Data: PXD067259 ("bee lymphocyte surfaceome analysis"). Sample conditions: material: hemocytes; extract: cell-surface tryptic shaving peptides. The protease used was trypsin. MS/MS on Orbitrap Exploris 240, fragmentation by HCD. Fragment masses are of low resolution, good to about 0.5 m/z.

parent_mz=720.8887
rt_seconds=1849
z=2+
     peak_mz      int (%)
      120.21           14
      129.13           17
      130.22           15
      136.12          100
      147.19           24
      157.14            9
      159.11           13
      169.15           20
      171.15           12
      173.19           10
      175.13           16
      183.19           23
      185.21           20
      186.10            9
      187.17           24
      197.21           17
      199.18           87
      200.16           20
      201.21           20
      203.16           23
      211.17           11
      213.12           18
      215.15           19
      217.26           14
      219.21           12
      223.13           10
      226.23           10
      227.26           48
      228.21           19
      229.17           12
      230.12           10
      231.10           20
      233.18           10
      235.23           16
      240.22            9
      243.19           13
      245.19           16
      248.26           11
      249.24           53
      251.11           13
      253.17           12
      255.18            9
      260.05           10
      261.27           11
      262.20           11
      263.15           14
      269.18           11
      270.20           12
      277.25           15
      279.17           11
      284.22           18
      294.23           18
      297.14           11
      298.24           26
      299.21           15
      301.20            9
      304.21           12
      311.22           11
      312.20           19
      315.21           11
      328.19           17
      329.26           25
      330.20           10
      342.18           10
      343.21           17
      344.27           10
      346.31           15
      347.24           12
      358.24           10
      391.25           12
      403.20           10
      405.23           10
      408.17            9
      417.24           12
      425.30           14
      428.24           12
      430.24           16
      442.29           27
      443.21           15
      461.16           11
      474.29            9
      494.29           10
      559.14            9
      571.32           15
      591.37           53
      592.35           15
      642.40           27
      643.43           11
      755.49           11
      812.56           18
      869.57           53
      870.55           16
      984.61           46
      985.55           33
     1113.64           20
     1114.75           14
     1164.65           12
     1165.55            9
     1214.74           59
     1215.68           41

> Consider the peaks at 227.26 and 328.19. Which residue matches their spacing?
The spacing comes out at 100.93. That corresponds to threonine (T), residue mass 101.05.

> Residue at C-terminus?
Arginine (R).

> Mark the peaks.
y1-18 (157.14); y1 (175.13); a2 (199.18); b2 (227.26); y2-17 (255.18); y3-18 (311.22); y3-17 (312.20); b3 (328.19); y3 (329.26); y4-17 (425.30); y4 (442.29); y5 (571.32); y6 (642.40); y6 isotope (643.43); y7 (755.49); y8 (812.56); y9 (869.57); y10 (984.61); y10 isotope (985.55); y11 (1113.64); y11 isotope (1114.75); y12 (1214.74); y12 isotope (1215.68)

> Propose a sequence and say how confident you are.
ILTEDGGLAEIGPR
Certainty: 0.99

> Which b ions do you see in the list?
b2 and b3.

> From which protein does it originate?
Ribosome biogenesis protein BRX1 homolog (LOC724203, A0A7M7FXJ5), residues 207 to 220.

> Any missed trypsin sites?
None.

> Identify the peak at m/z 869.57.
The peak at m/z 869.57 is assigned to y9, which represents the last 9 residues (GGLAEIGPR), charge 1+.